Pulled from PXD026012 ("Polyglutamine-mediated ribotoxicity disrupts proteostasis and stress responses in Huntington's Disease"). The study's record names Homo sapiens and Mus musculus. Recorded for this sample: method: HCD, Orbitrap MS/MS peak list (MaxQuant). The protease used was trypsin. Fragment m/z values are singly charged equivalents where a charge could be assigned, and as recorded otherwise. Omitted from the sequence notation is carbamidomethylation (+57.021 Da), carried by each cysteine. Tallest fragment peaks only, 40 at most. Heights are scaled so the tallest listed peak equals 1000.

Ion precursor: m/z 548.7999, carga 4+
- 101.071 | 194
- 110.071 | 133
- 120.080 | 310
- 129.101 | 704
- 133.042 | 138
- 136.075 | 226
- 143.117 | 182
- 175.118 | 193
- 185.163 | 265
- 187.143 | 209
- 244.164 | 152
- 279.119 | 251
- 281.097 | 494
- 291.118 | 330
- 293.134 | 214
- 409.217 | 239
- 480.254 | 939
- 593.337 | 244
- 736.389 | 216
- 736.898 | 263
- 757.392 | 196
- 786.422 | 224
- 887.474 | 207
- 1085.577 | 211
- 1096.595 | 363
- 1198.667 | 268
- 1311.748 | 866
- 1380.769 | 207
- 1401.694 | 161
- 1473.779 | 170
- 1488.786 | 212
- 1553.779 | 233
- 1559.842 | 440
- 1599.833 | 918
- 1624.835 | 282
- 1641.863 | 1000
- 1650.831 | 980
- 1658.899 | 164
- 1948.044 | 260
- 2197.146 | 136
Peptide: MIVRVTNRDIICQIAYAR
Posterior probability: 99%
Lower-ranked matches: n/a
Elemental formula: C94H162N30O26S2; Calculated mass: 2191.1718 Da; Error: -0.6 ppm; Backbone bonds with an ion: 9 of 17; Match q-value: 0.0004; Precursor neutral mass: 2191.170 Da; Stretches of unproven order: M1-I2, V3-D9, Y16-A17
Identified fragments:
ion	m/z
immonium Q	101.071
immonium C(cam)	133.042
immonium Y	136.075
y1	175.118
y3	409.217
y4	480.254
y5	593.337
b12++	736.389
b9	1085.577
b10	1198.667
b11	1311.748
b13	1599.833
y16	1948.044